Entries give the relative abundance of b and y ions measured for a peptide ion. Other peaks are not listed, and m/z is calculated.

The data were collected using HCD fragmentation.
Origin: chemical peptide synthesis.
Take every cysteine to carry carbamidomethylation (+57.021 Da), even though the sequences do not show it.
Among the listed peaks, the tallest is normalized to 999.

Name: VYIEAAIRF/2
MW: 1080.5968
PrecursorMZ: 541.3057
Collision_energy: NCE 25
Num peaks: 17
166.086 90 y1
263.139 639 b2
322.187 40 y2
376.223 100 b3
410.240 190 y7^2+
435.271 50 y3
458.766 60 b8^2+
491.771 60 y8^2+
505.266 50 b4
506.309 160 y4
576.303 20 b5
577.346 360 y5
647.340 10 b6
706.388 689 y6
819.472 999 y7
916.525 20 b8
982.536 130 y8

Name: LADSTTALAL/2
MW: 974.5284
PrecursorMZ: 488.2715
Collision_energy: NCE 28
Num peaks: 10
132.102 999 y1
185.128 250 b2
203.139 679 y2
300.155 70 b3
316.223 50 y3
488.235 200 b5
589.283 70 b6
660.320 450 b7
773.404 160 b8
844.441 120 b9

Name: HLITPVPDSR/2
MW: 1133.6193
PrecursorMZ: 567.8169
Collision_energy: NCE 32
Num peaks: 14
175.119 40 y1
251.150 899 b2
262.151 599 y2
364.234 170 b3
386.203 20 y7^2+
465.282 100 b4
474.231 70 y4
573.299 20 y5
661.403 30 b6
670.352 430 y6
771.400 440 y7
873.483 70 b8
884.484 999 y8
997.568 260 y9

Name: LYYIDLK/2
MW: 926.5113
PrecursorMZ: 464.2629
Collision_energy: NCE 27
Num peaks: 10
147.113 60 y1
260.197 230 y2
277.155 220 b2
375.224 130 y3
407.721 10 y6^2+
440.218 40 b3
488.308 120 y4
651.371 999 y5
668.329 10 b5
814.435 380 y6

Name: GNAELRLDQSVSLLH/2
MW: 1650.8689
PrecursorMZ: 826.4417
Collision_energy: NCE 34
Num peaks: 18
156.077 999 y1
172.072 40 b2
243.109 30 b3
269.161 230 y2
372.151 20 b4
382.245 30 y3
469.277 50 y4
542.773 40 b10^2+
635.823 30 b12^2+
641.337 30 b6
754.421 10 b7
869.448 130 b8
997.506 30 b9
1084.538 50 b10
1183.607 30 b11
1270.639 90 b12
1383.723 120 b13
1496.807 140 b14

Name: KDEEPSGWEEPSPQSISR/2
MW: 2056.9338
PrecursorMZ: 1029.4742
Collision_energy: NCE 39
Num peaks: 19
175.119 250 y1
244.129 190 b2
262.151 120 y2
373.172 90 b3
375.235 60 y3
462.267 110 y4
502.214 100 b4
686.289 100 b12^2+
687.378 230 y6
774.410 90 y7
871.463 999 y8
929.400 20 b8
1000.506 230 y9
1058.443 20 b9
1129.548 190 y10
1315.628 60 y11
1372.649 90 y12
1459.681 50 y13
1556.734 70 y14

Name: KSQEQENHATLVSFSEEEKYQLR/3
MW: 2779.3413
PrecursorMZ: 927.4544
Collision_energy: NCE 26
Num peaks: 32
175.119 320 y1
416.262 180 y3
491.223 340 b8^2+
526.741 330 b9^2+
577.265 799 b10^2+
579.325 250 y4
591.293 140 y9^2+
633.807 619 b11^2+
664.828 190 y10^2+
683.341 999 b12^2+
707.420 310 y5
708.344 200 y11^2+
726.857 480 b13^2+
757.878 150 y12^2+
800.392 120 b14^2+
836.462 200 y6
843.908 250 b15^2+
844.380 370 b7
864.944 150 y14^2+
900.462 200 y15^2+
965.505 430 y7
968.992 120 y16^2+
972.950 180 b17^2+
1026.013 220 y17^2+
1037.472 280 b18^2+
1052.476 140 b9
1090.535 130 y18^2+
1094.548 250 y8
1154.564 150 y19^2+
1181.580 340 y9
1328.648 180 y10
1415.680 280 y11

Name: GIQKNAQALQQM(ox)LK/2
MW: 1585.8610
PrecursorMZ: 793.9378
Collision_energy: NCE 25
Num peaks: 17
299.171 599 b3
535.291 400 y4
541.309 400 b5
612.346 400 b6
644.856 799 y11^2+
663.349 400 y5
664.343 400 b12^2+
708.885 799 y12^2+
740.405 400 b7
776.433 599 y6
811.442 200 b8
847.471 599 y7
924.526 400 b9
975.529 599 y8
1046.566 400 y9
1160.609 999 y10
1288.704 200 y11